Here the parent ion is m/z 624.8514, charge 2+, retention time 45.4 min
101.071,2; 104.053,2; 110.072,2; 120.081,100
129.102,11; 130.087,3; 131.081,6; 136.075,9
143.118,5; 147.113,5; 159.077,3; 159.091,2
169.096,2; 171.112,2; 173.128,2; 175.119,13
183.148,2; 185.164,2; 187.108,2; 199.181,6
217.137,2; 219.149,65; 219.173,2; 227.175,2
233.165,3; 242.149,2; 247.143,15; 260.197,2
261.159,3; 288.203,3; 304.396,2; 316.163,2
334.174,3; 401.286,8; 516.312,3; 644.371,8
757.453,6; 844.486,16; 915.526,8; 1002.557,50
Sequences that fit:
* FVSASLQDILR, 99%
Elemental formula: C56H93N15O17 | Calculated mass: 1247.6874 Da | Intensity explained: 84% | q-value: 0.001 | Precursor neutral mass: 1247.688 Da | Cleavage: one end was not made by the enzyme | Order taken from the database: F1-V2
Peak identities:
101.071,2 immonium Q; 104.053,2 unassigned; 110.072,2 unassigned; 120.081,100 immonium F
129.102,11 unassigned; 130.087,3 unassigned; 131.081,6 int. SA-CO; 136.075,9 unassigned
143.118,5 unassigned; 147.113,5 unassigned; 159.077,3 int. SA; 159.091,2 unassigned
169.096,2 int. VS-H2O; 171.112,2 unassigned; 173.128,2 unassigned; 175.119,13 y1
183.148,2 unassigned; 185.164,2 unassigned; 187.108,2 int. VS; 199.181,6 int. IL-CO
217.137,2 unassigned; 219.149,65 a2; 219.173,2 unassigned; 227.175,2 int. IL
233.165,3 unassigned; 242.149,2 int. LQ; 247.143,15 b2; 260.197,2 unassigned
261.159,3 unassigned; 288.203,3 y2; 304.396,2 unassigned; 316.163,2 b3-H2O
334.174,3 b3; 401.286,8 y3; 516.312,3 y4; 644.371,8 y5
757.453,6 y6; 844.486,16 y7; 915.526,8 y8; 1002.557,50 y9

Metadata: The sample analysed here came from Prorocentrum donghaiense. Recorded for this sample: material: cells (field phytoplankton); setting: coastal sea, dinoflagellate bloom area; extract: tryptic peptides, high-pH reversed-phase fraction. Digestion: trypsin. Instrument: Q Exactive HF; fragmentation: HCD.